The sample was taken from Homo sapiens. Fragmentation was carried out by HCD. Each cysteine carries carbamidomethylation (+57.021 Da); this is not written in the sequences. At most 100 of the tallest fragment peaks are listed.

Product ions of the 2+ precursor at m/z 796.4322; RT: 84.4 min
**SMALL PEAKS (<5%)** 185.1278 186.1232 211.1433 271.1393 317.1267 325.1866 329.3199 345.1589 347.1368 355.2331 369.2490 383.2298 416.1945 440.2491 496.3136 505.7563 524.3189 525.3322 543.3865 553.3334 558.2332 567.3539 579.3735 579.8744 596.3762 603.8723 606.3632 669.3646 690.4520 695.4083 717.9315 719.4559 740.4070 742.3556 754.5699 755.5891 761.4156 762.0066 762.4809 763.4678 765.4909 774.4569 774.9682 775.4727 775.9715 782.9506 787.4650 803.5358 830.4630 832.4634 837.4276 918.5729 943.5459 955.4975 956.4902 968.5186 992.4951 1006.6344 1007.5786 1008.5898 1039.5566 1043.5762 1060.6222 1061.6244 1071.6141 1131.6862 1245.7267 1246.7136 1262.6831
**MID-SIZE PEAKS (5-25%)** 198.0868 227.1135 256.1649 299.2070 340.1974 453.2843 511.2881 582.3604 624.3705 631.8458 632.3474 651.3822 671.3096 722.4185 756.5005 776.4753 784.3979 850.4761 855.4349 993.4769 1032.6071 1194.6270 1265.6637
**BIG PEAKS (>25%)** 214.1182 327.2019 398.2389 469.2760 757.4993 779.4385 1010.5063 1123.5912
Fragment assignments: 227.11 is y(2) +AH | 340.20 is y(3) +L | 453.28 is y(4) +L | 524.32 is y(5) +A | 722.42 is y(7) +PT | 779.44 is y(8) +G | 850.48 is y(9) +A | 1010.51 is y(10) +C | 505.76 is y(10)++ | 1123.59 is y(11) +I | 1194.63 is y(12) +A | 1265.66 is y(13) +A | 214.12 is b(2) +(+43.01)-GL | 327.20 is b(3) +I | 398.24 is b(4) +A | 469.28 is b(5) +A | 582.36 is b(6) +I | 832.46 is y(9)-H2O | 992.50 is y(10)-H2O | 186.12 is a(2) | 299.21 is a(3) | 185.13 is internal IA | 256.16 is internal IAA | 345.16 is internal AIC | 369.25 is internal LIAA | 383.23 is internal PTAL | 416.19 is internal AAIC | 496.31 is internal PTALL
Assignment: (+43.01)-GLIAAICAGPTALLAH
ID confidence: 0.99
Mods: carbamylation on the N-terminus; Molecular formula: C70H118N20O20S; Precursor mass error: -3.4 ppm; Intensity explained: 64%; From protein: Parkinson disease protein 7 (PARK7, Q99497); Residues: 100-115; Organism: Homo sapiens; Neutral mass: 1590.850 Da